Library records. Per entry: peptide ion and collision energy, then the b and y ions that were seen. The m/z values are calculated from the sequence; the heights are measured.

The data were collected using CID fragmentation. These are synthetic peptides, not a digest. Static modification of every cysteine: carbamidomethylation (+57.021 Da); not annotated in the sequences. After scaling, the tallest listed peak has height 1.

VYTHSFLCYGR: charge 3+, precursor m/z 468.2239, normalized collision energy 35
175.119, 0.03 <y(1)>
198.106, 0.03 <y(3)(2+)>
232.140, 0.09 <y(2)>
251.126, 0.01 <b(4)(2+)>
263.139, 0.12 <b(2)>
278.121, 0.12 <y(4)(2+)>
294.642, 0.01 <b(5)(2+)>
334.663, 0.10 <y(5)(2+)>
364.187, 0.02 <b(3)>
368.177, 0.04 <b(6)(2+)>
395.204, 0.40 <y(3)>
408.197, 0.02 <y(6)(2+)>
424.719, 0.11 <b(7)(2+)>
451.713, 0.07 <y(7)(2+)>
501.246, 0.04 <b(4)>
504.734, 0.09 <b(8)(2+)>
520.243, 0.03 <y(8)(2+)>
555.234, 0.47 <y(4)>
570.766, 1.00 <y(9)(2+)>
586.266, 0.04 <b(9)(2+)>
588.278, 0.02 <b(5)>
614.776, 0.01 <b(10)(2+)>
652.298, 0.56 <y(10)(2+)>
668.318, 0.10 <y(5)>
735.346, 0.08 <b(6)>
815.387, 0.02 <y(6)>
848.430, 0.07 <b(7)>
902.419, 0.01 <y(7)>
1008.461, 0.01 <b(8)>

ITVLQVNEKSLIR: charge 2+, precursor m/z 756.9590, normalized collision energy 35
215.139, 0.01 <b(2)>
288.203, 0.05 <y(2)>
314.207, 0.09 <b(3)>
373.232, 0.01 <y(6)(2+)>
401.287, 0.11 <y(3)>
427.292, 0.09 <b(4)>
430.253, 0.01 <y(7)(2+)>
479.788, 0.04 <y(8)(2+)>
488.319, 0.45 <y(4)>
513.303, 0.01 <b(9)(2+)>
543.817, 0.12 <y(9)(2+)>
555.350, 0.09 <b(5)>
600.359, 0.76 <y(10)(2+)>
613.361, 0.01 <b(11)(2+)>
616.414, 0.42 <y(5)>
649.893, 0.71 <y(11)(2+)>
654.419, 0.09 <b(6)>
669.903, 0.01 <b(12)(2+)>
700.417, 0.42 <y(12)(2+)>
745.457, 0.15 <y(6)>
768.461, 0.02 <b(7)>
859.500, 0.97 <y(7)>
897.504, 0.15 <b(8)>
958.568, 1.00 <y(8)>
1025.599, 0.05 <b(9)>
1086.627, 0.75 <y(9)>
1112.631, 0.05 <b(10)>
1199.711, 0.32 <y(10)>
1225.715, 0.04 <b(11)>
1298.779, 0.12 <y(11)>
1338.799, 0.12 <b(12)>
1399.827, 0.01 <y(12)>

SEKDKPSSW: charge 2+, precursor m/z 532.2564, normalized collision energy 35
205.097, 0.16 <y(1)>
217.082, 0.13 <b(2)>
292.129, 0.16 <y(2)>
343.179, 0.04 <b(6)(2+)>
345.177, 0.06 <b(3)>
360.172, 0.14 <y(6)(2+)>
379.161, 0.05 <y(3)>
386.695, 0.03 <b(7)(2+)>
424.219, 1.00 <y(7)(2+)>
430.211, 0.11 <b(8)(2+)>
460.204, 0.26 <b(4)>
476.214, 0.37 <y(4)>
488.740, 0.09 <y(8)(2+)>
588.299, 0.17 <b(5)>
604.309, 0.24 <y(5)>
685.352, 0.08 <b(6)>
719.336, 0.62 <y(6)>
772.384, 0.10 <b(7)>
847.431, 0.42 <y(7)>
859.416, 0.18 <b(8)>
976.473, 0.01 <y(8)>